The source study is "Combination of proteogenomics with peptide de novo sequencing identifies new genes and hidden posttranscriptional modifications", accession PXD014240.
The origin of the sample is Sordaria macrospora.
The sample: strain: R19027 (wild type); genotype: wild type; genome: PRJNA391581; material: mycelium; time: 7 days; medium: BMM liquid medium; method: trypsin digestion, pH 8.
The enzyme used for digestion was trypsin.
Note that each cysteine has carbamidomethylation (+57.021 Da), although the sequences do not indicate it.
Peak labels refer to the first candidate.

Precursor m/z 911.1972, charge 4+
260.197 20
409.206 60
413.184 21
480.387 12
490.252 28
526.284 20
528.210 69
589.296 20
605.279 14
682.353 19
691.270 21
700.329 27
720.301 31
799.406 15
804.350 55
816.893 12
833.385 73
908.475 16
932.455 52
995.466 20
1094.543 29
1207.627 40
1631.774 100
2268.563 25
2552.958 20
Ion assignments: y2 = 260.197; y4 = 490.252; y5 = 605.279; y6 = 720.301; y7 = 833.385; y8 = 932.455; y14 = 1631.774; b6 = 682.353; b9 = 995.466; b10 = 1094.543; b11 = 1207.627; internal-PPVD = 409.206; internal-PSEVL = 526.284; internal-PWED = 528.210; internal-PWEDY = 691.270; internal-PPVDYQ = 700.329; internal-PWEDYI = 804.350
Putative IDs: {"WIGPEVPSEVLPWEDYIPPVDYQVIDDN(deam)DIK": "85%", "none of these": "15%"}
Modifications: deamidation on N28; Theoretical neutral mass: 3640.7501 Da; Precursor error: +2.6 ppm; Share of listed intensity explained: 83%; Backbone bonds with an ion: 11 of 30; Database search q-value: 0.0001; Organism: Sordaria macrospora; Precursor neutral mass: 3640.760 Da; Stretches of unproven order: W1-V6, P7-E9, P12-I17, P18-Q23, N28-D29, I30-K31